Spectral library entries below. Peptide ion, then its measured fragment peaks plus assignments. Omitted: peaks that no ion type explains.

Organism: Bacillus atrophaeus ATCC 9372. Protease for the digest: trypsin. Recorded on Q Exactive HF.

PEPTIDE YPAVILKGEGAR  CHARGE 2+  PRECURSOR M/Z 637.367
136.076 , 50 = imm Y
143.117 , 15 = AV-CO internal
169.097 , 25 = PA internal
171.111 , 7 = AV internal
175.118 , 18 = y1
233.127 , 26 = a2
261.122 , 29 = b2
268.164 , 37 = PAV internal
303.175 , 15 = y3
332.159 , 47 = b3
381.247 , 21 = PAVI internal
403.232 , 29 = a4
431.227 , 26 = b4
471.788 , 22 = y9^2+
489.240 , 53 = y5
494.331 , 8 = PAVIL internal
507.311 , 7 = y10^2+
516.315 , 7 = a5
544.312 , 17 = b5
555.834 , 100 = y11^2+
617.333 , 53 = y6
730.418 , 85 = y7
843.502 , 99 = y8
942.569 , 31 = y9
1013.616 , 65 = y10
1110.654 , 9 = y11
Conf.: secure

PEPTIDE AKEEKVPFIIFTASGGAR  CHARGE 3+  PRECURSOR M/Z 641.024
175.118 , 8 = y1
200.139 , 10 = b2
217.134 , 15 = PF-CO internal
233.164 , 5 = FI-CO internal
240.134 , 5 = KE-H2O internal
245.128 , 22 = PF internal
249.122 , 4 = FT internal
258.144 , 5 = KE internal
261.159 , 5 = FI internal
358.212 , 18 = PFI internal
360.198 , 11 = y4
374.689 , 5 = y8-H2O^2+
447.230 , 38 = y5
465.258 , 6 = b8^2+
471.295 , 5 = PFII internal
518.267 , 49 = y6
521.800 , 16 = b9^2+
578.340 , 5 = b10^2+
586.315 , 7 = b5
619.315 , 79 = y7
667.376 , 7 = b6-H2O
685.389 , 17 = b6
693.388 , 5 = b12-H2O^2+
748.374 , 10 = y8-H2O
766.383 , 100 = y8
879.467 , 40 = y9
929.510 , 9 = b8
992.541 , 6 = y10
1042.596 , 21 = b9
1155.665 , 6 = b10
1236.666 , 10 = y12
Conf.: secure

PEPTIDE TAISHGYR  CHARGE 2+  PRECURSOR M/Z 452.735
86.097 , 100 = imm L/I
145.097 , 48 = a2
173.091 , 56 = b2
175.119 , 21 = y1
266.635 , 32 = y4^2+
310.149 , 21 = y5^2+
366.691 , 17 = y6^2+
395.203 , 32 = y3
532.261 , 35 = y4
619.292 , 69 = y5
732.372 , 20 = y6
Conf.: secure

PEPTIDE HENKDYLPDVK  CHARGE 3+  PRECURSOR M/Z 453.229
110.071 , 68 = imm H
129.102 , 100 = y1-H2O
130.086 , 36 = y1-NH3
136.075 , 47 = imm Y
147.112 , 69 = y1
229.632 , 9 = y4^2+
246.181 , 71 = y2
267.108 , 20 = b2
312.154 , 13 = PDV internal
312.640 , 16 = b5^2+
394.174 , 11 = b6^2+
458.258 , 48 = y4
509.250 , 10 = b4
Conf.: secure